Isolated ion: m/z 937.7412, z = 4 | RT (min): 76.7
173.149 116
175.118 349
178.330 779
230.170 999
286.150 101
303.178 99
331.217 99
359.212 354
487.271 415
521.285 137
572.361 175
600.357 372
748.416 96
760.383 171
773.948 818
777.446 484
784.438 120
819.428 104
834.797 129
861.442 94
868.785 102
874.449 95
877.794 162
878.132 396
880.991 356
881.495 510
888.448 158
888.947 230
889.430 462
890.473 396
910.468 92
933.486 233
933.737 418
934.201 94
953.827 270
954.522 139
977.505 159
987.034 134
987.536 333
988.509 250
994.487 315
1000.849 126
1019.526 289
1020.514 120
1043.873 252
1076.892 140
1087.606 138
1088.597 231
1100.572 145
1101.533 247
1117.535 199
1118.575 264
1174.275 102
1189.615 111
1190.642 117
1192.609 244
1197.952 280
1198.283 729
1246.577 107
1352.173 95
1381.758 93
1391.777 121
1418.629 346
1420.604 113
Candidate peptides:
  (tmt)-EQIC(cam)EVEEGDK(tmt)PDVDK(tmt)AVEAAQVAFQR (0.99)
Chemical formula: C153[13C]12H266N39[15N]3O54S
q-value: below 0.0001
Measured neutral mass: 3746.936 Da
Order not fixed by the main ion series: G9-D10, P12-D13, V14-D15, Q22-V23, A24-F25
Explained peaks:
tag ion	230.170
y12^2+	773.948
y14^2+ 13C	881.495
y17^3+	777.446
b5	889.430
precursor-NH3^4+ 13C	933.737
b2	487.271
y20^3+ 13C	878.132
y8	890.473
b3	600.357
y14^2+	880.991
b1	359.212
y1	175.118
b10	1418.629
b13^2+	994.487
y9	1019.526
y10	1118.575
b6	988.509
b15^2+	1101.533
precursor-NH3^4+	933.486
b11^2+ 13C	888.947
b7	1117.535
a3	572.361
b4	760.383
y20^3+	877.794
b11^2+	888.448
y10-H2O	1100.572
y4	521.285
y16^2+	987.034
y19^3+	834.797
b21^3+	1000.849
int PDVDK(tmt)	784.438
y11	1189.615
b8	1246.577
y2-NH3	286.150
y2	303.178
a1	331.217
y6	748.416
b18^3+	910.468

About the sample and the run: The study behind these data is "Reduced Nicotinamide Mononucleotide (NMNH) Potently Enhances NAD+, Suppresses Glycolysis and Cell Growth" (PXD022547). The sample originates from Homo sapiens. Conditions of this sample: material: cultured cells. Proteolysis was carried out with trypsin. Recorded with HCD fragmentation (instrument: Orbitrap Fusion Lumos).